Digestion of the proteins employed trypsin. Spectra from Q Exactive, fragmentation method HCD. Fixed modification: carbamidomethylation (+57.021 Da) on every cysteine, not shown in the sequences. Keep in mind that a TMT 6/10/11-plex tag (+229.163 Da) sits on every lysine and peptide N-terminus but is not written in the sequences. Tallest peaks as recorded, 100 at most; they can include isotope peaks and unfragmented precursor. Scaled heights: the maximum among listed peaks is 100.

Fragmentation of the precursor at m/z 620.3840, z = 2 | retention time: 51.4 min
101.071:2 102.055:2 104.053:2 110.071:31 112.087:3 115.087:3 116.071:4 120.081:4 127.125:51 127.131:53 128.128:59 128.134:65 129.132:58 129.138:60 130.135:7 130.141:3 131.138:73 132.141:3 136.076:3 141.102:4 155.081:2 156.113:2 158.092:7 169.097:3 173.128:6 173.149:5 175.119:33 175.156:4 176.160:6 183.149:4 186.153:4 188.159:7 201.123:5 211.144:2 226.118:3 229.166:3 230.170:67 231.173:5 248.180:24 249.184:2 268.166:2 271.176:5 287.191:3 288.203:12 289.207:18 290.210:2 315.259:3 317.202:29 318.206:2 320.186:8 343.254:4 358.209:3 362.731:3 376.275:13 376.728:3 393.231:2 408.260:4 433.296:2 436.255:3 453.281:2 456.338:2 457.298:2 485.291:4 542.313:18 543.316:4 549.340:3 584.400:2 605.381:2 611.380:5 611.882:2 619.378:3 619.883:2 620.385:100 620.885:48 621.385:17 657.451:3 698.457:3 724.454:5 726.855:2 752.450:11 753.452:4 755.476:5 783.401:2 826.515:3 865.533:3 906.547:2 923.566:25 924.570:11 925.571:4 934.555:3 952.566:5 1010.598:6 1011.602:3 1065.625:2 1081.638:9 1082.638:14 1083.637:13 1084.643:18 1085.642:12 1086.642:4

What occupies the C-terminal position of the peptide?
R = arginine.

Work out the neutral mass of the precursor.
1238.753 Da, which is the difference m/z − 1.00728 multiplied by 2.

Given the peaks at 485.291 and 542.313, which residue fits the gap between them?
Spacing 57.022 -> glycine (G), residue mass 57.021.

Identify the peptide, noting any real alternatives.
{"SPAGPILSIR": "very high"}

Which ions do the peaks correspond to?
imm. R-NH3 = 112.087, tag reporter = 127.125, tag reporter = 127.131, tag reporter = 128.128, tag reporter = 128.134, tag reporter = 129.132, tag reporter = 129.138, tag reporter = 130.135, tag reporter = 130.141, tag reporter = 131.138, tag reporter isotope = 132.141, y1-NH3 = 158.092, y1 = 175.119, PAG internal = 226.118, intact tag = 230.170, intact tag isotope = 231.173, GPI internal = 268.166, y2-NH3 = 271.176, y2 = 288.203, a1 = 289.207, a1 isotope = 290.210, b1 = 317.202, b1 isotope = 318.206, y3-NH3 = 358.209, PAGPI internal = 436.255, y9-H2O^2+ = 453.281, a3 = 457.298, b3 = 485.291, b4 = 542.313, b4 isotope = 543.316, PAGPIL internal = 549.340, prec-H2O^2+ = 611.380, prec-H2O^2+ isotope = 611.882, prec^2+ = 620.385, prec^2+ isotope = 620.885, prec^2+ 2nd isotope = 621.385, y6 = 698.457, a6 = 724.454, b6 = 752.450, b6 isotope = 753.452, y7 = 755.476, y8 = 826.515, b7 = 865.533, y9-NH3 = 906.547, y9 = 923.566, a8 = 924.570, a8 isotope = 925.571, b8-H2O = 934.555, b8 = 952.566

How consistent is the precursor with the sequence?
Error in ppm: -1.2 (calculated m/z 620.3848).

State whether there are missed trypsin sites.
Count: 0.

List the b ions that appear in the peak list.
b1, b3, b4, b6, b7 and b8.

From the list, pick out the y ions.
y1, y2, y6, y7, y8 and y9.